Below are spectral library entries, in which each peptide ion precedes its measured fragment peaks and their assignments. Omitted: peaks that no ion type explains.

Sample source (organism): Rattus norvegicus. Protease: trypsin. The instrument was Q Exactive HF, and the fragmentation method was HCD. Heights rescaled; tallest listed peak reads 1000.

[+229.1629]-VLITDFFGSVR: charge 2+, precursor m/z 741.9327
120.08 / 805 (imm. F)
175.12 / 521 (y1)
230.17 / 1000 (intact tag)
301.24 / 386 (a1)
329.24 / 864 (b1)
442.32 / 572 (b2)
555.41 / 287 (b3)
712.38 / 612 (y6)
771.48 / 578 (b5)
928.46 / 172 (y8)
1041.54 / 197 (y9)
1154.62 / 414 (y10)
Confidence in the match: 99%